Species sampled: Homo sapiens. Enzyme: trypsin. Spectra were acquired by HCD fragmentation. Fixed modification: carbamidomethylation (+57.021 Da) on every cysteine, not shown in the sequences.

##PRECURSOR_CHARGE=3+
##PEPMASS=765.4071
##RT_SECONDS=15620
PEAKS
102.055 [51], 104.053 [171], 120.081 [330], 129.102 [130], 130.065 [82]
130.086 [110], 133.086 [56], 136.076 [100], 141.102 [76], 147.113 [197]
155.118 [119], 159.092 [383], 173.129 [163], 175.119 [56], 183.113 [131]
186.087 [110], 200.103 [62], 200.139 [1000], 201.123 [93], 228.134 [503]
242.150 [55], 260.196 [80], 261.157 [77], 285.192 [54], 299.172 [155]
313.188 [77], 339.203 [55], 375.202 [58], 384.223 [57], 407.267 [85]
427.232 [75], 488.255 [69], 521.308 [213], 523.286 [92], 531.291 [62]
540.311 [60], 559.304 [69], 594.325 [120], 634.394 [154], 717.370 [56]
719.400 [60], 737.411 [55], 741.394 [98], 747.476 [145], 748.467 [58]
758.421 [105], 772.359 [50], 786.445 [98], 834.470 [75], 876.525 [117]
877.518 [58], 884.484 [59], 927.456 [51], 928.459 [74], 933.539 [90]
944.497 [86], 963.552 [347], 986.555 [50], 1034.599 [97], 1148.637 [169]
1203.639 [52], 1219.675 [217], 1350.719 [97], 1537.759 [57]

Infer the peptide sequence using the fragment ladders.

Converting the precursor at m/z 765.4071 (3+) to neutral mass gives 2293.199 Da.

y series, C-terminal end first, starting from the mass of water plus a proton (19.018):
y1 147.113: +128.095 = K
y2 260.196: +113.083 = L/I
y3 407.267: +147.071 = F
y4 521.308: +114.041 = N
y5 634.394: +113.086 = L/I
y6 747.476: +113.082 = L/I
y7 876.525: +129.049 = E
y8 963.552: +87.027 = S
y9 1034.599: +71.047 = A
y10 1148.637: +114.038 = N
y11 1219.675: +71.038 = A
y12 1350.719: +131.044 = M
Gap between the last y ion and the whole peptide (MH+): 943.49 = a gap (residues unknown)

b-ion ladder, read starting at the N-terminus, from a single proton (1.007):
b2 228.134: +227.127 = a gap that may be A + R, or L/I + N, or Q + V (this step gives no order)
b3 299.172: +71.038 = A
b? 427.232: +128.060 = a gap that may be Q, or A + G (this step gives no order)
b? 540.311: +113.079 = L/I
b? 758.421: +218.110 = a gap that may be A + F (this step gives no order)
b? 944.497: +186.076 = W

So far the sequence reads (227.127 Da)A(128.060 Da)L(218.110 Da)WMANASELLNFLK, with masses in place of the unread parts. L = Leu or Ile.

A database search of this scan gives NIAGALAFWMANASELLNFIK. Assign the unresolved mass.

The gap of 227.127 is NI, calculated 227.127.
The gap of 128.060 is GA, calculated 128.059.
The gap of 218.110 is AF, calculated 218.106.
Peptide mass: 2293.193 Da (calculated).

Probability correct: 99%
Peak annotations: 200.139 (a2) | 228.134 (b2) | 159.092 (immonium W) | 963.552 (y8) | 120.081 (immonium F) | 1219.675 (y11) | 521.308 (y4) | 147.113 (y1) | 104.053 (immonium M) | 1148.637 (y10) | 299.172 (b3) | 634.394 (y5) | 747.476 (y6) | 129.102 (y1-H2O) | 594.325 (b7-NH3) | 876.525 (y7) | 186.087 (AN internal) | 130.086 (y1-NH3) | 758.421 (b8) | 741.394 (b8-NH3) | 1034.599 (y9) | 1350.719 (y12) | 523.286 (b6-NH3) | 944.497 (b9) | 407.267 (y3) | 260.196 (y2) | 261.157 (y4 2+) | 313.188 (IAGA internal) | 427.232 (b5) | 200.103 (AGA internal) | 540.311 (b6) | 375.202 (LNF internal) | 242.150 (IAG internal) | 927.456 (b9-NH3) | 102.055 (immonium E)